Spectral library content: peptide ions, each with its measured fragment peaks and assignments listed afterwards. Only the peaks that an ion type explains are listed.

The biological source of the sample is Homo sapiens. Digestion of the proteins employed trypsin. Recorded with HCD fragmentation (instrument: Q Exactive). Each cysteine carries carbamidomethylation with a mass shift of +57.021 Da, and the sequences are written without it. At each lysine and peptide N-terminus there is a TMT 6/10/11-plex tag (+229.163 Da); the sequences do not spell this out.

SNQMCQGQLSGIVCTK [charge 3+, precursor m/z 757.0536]
133.043 19 immonium C(cam)
186.087 14 int(QG)
230.170 61 cleaved tag
240.134 7 int(LSG-H2O)
258.145 12 int(LSG)
289.096 20 int(CQ)
314.145 6 int(QGQ)
317.202 7 b1
346.117 11 int(CQG)
376.275 52 y1
431.245 12 b2
459.312 6 y2-H2O
474.175 7 int(CQGQ)
477.323 57 y2
531.310 14 a3
559.303 89 b3
637.353 100 y3
662.349 14 a4
673.320 7 b4-NH3
690.343 98 b4
736.422 78 y4
822.376 15 a5
849.509 11 y5
850.374 54 b5
906.527 30 y6
950.439 8 a6
978.434 25 b6
993.558 42 y7
1035.454 22 b7
1106.639 10 y8
1135.522 9 a8
1163.514 40 b8
1420.648 8 b11
Assignment confidence: 99%

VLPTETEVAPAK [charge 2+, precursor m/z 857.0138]
230.170 66 cleaved tag
301.244 29 a1
310.140 2 int(PTE-H2O)
328.150 7 int(PTE)
329.238 100 b1
376.275 32 y1
414.327 13 a2
442.323 71 b2
447.314 2 y2
526.353 2 y3-H2O
539.375 2 b3
544.365 93 y3
558.240 10 int(PTETE)
598.380 2 y4-NH3
615.402 46 y4
640.424 4 b4
657.307 2 int(PTETEV)
714.473 15 y5
769.466 10 b5
843.511 4 y6
848.006 3 precursor-H2O++
870.511 2 b6
944.562 12 y7
971.560 3 a7
999.556 21 b7
1098.621 13 b8
1169.664 14 b9
1271.702 33 y10
1384.793 8 y11
Assignment confidence: 99%

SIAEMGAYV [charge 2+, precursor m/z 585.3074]
136.076 100 immonium Y
189.069 2 int(MG)
230.170 9 cleaved tag
260.106 1 int(MGA)
281.149 16 y2
289.207 3 a1
317.202 11 b1
402.291 7 a2
430.286 16 b2
473.330 3 a3
501.324 22 b3
602.372 12 a4
630.367 72 b4
733.410 4 a5
761.407 18 b5
790.437 3 a6
800.420 3 b6-H2O
818.429 75 b6
861.471 17 a7
889.466 23 b7
Assignment confidence: 99%

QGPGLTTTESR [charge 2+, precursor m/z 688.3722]
158.092 15 y1-NH3
175.119 44 y1
185.092 7 int(TT-H2O)
203.103 5 int(TT)
212.103 4 int(GPG)
230.170 100 cleaved tag
245.124 22 y2-NH3
262.151 85 y2
330.233 36 a1
358.229 78 b1
415.250 26 b2
481.250 3 y9++
492.242 4 y4
569.324 27 b4
654.414 23 a5
679.365 8 precursor-H2O++
679.865 15 precursor-NH3++
682.408 26 b5
694.338 7 y6
783.456 16 b6
864.440 6 y8
866.496 5 b7-H2O
884.504 5 b7
961.488 23 y9
967.536 6 b8-H2O
985.556 8 b8
1001.498 6 y10-NH3
1018.517 67 y10
1086.599 4 a9
1114.591 19 b9
Assignment confidence: 99%

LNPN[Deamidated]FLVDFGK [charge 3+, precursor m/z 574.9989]
120.081 52 immonium F
185.165 3 int(LV-CO)
187.108 2 int(VD-CO)
212.103 2 int(NP)
213.087 5 int(PN[Deamidated])
213.160 2 int(LV)
215.103 3 int(VD)
230.170 25 cleaved tag
315.260 6 a1
343.255 13 b1
360.155 2 int(PN[Deamidated]F)
376.276 16 y1
429.302 3 a2
433.297 57 y2
457.297 46 b2
554.350 2 b3
580.366 40 y3
669.377 100 b4
677.381 3 y4-H2O
695.393 42 y4
788.451 13 a5
794.461 12 y5
816.446 61 b5
901.537 6 a6
929.530 18 b6
1143.628 4 b8
Assignment confidence: 99%